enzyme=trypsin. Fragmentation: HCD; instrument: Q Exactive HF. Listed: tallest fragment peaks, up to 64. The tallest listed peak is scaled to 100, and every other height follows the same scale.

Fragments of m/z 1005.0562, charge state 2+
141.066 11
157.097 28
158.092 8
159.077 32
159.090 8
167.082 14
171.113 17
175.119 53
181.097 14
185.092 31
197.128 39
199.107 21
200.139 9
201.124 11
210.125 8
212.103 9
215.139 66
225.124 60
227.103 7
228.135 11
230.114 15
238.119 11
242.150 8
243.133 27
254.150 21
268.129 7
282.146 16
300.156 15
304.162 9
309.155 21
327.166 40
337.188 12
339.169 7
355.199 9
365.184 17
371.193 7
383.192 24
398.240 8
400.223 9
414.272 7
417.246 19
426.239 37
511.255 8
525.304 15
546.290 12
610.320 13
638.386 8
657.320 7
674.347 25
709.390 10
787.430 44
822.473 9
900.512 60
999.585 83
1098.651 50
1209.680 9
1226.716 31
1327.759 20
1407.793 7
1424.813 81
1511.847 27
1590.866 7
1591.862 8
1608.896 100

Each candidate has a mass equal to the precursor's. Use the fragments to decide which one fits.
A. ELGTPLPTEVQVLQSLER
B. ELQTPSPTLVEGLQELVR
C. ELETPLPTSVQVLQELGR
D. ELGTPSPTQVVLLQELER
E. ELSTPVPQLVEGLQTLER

D. b and y ions that find a matching peak: 7 for A, 3 for B, 3 for C, 16 for D and 4 for E.

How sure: almost certain
Fragment matches: 1608.896 -> y14; 999.585 -> y8; 1424.813 -> y12; 215.139 -> a2; 225.124 -> b2-H2O; 900.512 -> y7; 175.119 -> y1; 1098.651 -> y9; 787.430 -> y6; 327.166 -> PTQ internal; 159.077 -> GT internal; 1226.716 -> y10; 185.092 -> PS internal; 157.097 -> PS-CO internal; 243.133 -> b2; 1511.847 -> y13; 674.347 -> y5; 383.192 -> b4-H2O; 199.107 -> TP internal; 309.155 -> PTQ-H2O internal; 1327.759 -> y11; 417.246 -> y3; 171.113 -> LG internal; 282.146 -> b3-H2O; 525.304 -> PTQVV internal; 300.156 -> b3; 230.114 -> TQ internal; 181.097 -> TP-H2O internal; 167.082 -> PS-H2O internal; 610.320 -> PSPTQV internal; 546.290 -> y4; 228.135 -> QV internal; 141.066 -> GT-H2O internal; 212.103 -> TQ-H2O internal; 200.139 -> QV-CO internal; 304.162 -> y2; 400.223 -> y3-NH3; 1209.680 -> y10-NH3; 1591.862 -> y14-NH3; 638.386 -> PTQVVL internal; 242.150 -> LQ internal; 511.255 -> PSPTQ internal; 158.092 -> y1-NH3; 1407.793 -> y12-NH3; 657.320 -> y5-NH3; 371.193 -> LQE internal